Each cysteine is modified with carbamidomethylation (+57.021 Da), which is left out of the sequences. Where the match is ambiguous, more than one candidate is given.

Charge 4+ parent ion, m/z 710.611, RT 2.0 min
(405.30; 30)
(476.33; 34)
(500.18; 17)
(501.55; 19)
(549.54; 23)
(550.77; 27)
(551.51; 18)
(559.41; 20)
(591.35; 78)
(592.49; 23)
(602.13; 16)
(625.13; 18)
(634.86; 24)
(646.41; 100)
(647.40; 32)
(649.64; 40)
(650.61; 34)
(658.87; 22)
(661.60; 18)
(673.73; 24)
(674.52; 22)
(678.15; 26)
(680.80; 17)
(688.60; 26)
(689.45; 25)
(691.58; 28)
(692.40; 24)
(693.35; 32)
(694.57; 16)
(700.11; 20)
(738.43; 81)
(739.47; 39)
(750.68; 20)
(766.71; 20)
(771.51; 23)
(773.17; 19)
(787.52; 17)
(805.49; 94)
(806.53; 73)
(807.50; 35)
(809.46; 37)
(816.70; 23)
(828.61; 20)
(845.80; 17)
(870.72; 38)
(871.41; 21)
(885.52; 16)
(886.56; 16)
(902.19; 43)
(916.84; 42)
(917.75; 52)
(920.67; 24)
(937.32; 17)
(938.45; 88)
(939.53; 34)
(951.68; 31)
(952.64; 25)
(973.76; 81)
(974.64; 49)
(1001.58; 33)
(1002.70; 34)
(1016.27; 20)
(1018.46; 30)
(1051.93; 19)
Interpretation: IAQM[Oxidation]VFVPVVQAEFNLVEAFDATER, probability 0.99
Mods: oxidation on M4
Molecular formula: C129H199N31O39S
Calculated monoisotopic mass: 2838.4262 Da
Bond coverage: 12 of 24
Precursor neutral mass: 2838.415 Da
Stretches of unproven order: I1-V5, F6-V7, P8-V9, Q11-N15, T23-R25
Marked peaks: y3 405.30, y4 476.33, b5 559.41, y5 591.35, y5 13C 592.49, y6 738.43, y6 13C 739.47, b7-H2O 787.52, b7 805.49, y7 809.46, b15++ 845.80, y15++ 870.72, b8-NH3 885.52, b16++ 902.19, y8 938.45, y8 13C 939.53, b17++ 951.68, b9 1001.58, b18++ 1016.27, y18++ 1018.46

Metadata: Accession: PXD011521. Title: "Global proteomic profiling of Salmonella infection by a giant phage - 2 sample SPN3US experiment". The proteins were cleaved with trypsin. Spectrometer: LTQ Orbitrap Velos. Fragment m/z values are accurate only to about 0.5.